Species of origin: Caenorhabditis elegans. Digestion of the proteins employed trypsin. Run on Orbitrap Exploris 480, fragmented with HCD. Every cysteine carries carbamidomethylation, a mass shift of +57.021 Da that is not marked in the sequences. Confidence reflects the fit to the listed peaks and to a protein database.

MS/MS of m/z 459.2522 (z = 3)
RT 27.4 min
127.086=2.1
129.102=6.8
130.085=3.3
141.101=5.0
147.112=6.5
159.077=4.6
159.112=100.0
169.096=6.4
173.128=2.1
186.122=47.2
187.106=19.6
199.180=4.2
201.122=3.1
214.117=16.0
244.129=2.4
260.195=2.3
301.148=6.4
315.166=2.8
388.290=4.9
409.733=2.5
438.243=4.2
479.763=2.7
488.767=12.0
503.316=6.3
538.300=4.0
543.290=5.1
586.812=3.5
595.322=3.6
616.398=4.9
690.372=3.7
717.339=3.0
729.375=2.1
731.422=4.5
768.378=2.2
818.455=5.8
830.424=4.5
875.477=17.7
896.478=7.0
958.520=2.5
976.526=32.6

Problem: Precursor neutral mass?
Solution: That works out to 1374.735 Da: (m/z − 1.00728) × 3.

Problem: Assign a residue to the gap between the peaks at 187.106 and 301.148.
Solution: The interval measures 114.042 and matches asparagine (N), residue mass 114.043.

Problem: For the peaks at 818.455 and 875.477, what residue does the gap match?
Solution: Peak-to-peak difference 57.022; matches glycine (G), residue mass 57.021.

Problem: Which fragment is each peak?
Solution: a2 at 159.112 | int. VN-CO at 186.122 | y9 at 976.526 | b2 at 187.106 | y8 at 875.477 | int. VN at 214.117 | y9++ at 488.767 | y1-H2O at 129.102 | y1 at 147.112 | b3 at 301.148 | b2-H2O at 169.096 | y4 at 503.316 | y7 at 818.455 | y5 at 616.398 | y3 at 388.290 | int. TG at 159.077 | y6 at 731.422 | y8++ at 438.243 | y10++ at 538.300 | y11++ at 595.322 | y11-NH3++ at 586.812 | y1-NH3 at 130.085 | int. VT at 201.122 | int. NVT at 315.166 | y9-H2O++ at 479.763 | y9-H2O at 958.520 | y7++ at 409.733 | int. DK at 244.129 | y2 at 260.195 | int. VT-CO at 173.128

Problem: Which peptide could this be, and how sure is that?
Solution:
1. SVNVTGSDIDKLK: firm, 99%

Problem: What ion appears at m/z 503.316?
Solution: m/z 503.316 represents y4, namely the last 4 residues (DKLK), charge 1+.

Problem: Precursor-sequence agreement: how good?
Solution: Since the calculated m/z is 459.2524, the error works out to -0.5 ppm.

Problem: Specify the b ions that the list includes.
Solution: b2 and b3.